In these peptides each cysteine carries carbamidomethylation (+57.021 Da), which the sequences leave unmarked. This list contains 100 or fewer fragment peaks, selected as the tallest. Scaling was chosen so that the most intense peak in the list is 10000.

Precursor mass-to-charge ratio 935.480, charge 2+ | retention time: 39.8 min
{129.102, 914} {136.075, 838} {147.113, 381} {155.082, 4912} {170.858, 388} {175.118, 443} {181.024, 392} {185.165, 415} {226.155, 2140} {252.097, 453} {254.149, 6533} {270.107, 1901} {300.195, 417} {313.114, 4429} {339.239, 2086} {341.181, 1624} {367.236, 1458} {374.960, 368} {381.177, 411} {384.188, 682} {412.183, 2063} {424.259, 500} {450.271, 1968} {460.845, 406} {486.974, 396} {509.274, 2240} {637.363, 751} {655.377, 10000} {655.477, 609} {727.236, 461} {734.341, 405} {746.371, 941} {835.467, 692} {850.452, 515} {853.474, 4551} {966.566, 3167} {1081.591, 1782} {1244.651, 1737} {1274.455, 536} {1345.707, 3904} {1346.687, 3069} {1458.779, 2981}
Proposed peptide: [Carbamyl]-DPGVITYDLPTPPGEKK
How sure: 99%
Not ruled out: none in contention
Modifications: carbamylation on the N-terminus
Calculated mass: 1868.9520 Da
Matched intensity: 73%
Taxon: Homo sapiens
Peak identities:
129.102 y1-H2O
136.075 imm. Y
147.113 y1
155.082 PG internal
254.149 PGV internal
313.114 b3
367.236 PGVI internal
381.177 PPGE internal
384.188 a4
412.183 b4
509.274 PPGEK internal
637.363 y6-H2O
655.377 y6
835.467 y8-H2O
853.474 y8
966.566 y9
1081.591 y10
1244.651 y11
1345.707 y12
1458.779 y13

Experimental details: Sample: Homo sapiens. Sample details: material: lung tissue; clinical group: lung squamous cell carcinoma tumor; method: label-free LC-MS/MS, Q Exactive, basic reversed-phase fractionation; fraction: bRPLC fraction 01. Peptides were produced with trypsin as the protease. The experiment used HCD for fragmentation.